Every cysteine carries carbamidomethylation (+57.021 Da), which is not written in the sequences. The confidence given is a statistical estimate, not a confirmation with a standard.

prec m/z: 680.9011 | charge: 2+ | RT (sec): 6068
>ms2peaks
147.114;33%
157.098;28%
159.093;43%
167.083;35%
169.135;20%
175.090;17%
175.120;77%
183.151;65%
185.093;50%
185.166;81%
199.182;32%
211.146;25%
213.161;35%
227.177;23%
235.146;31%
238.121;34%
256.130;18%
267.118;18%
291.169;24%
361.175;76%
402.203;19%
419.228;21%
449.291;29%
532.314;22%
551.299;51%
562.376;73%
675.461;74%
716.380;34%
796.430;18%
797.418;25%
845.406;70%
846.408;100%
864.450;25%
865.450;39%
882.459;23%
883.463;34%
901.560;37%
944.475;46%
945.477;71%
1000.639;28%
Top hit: VIVHLLPEVPSAS
Confidence: very strong
PTMs: none
Chemical formula: C63H105N15O18
Monoisotopic mass: 1359.7762 Da
Cleavages seen: 6 of 12
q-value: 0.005
Precursor neutral mass: 1359.788 Da
Assigned peaks:
185.166 a2
361.175 y4
675.461 b6
562.376 b5
901.560 b8
213.161 b2
238.121 internal PSA-H2O
449.291 b4
256.130 internal PSA

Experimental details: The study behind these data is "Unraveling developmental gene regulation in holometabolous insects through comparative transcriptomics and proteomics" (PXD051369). The sample material stems from Bombyx mori. Sample conditions: material: whole animal; time: egg, freshly laid (white); stage: egg. The peptides result from digestion with trypsin. Fragmentation by HCD; spectra measured on Orbitrap Exploris 480.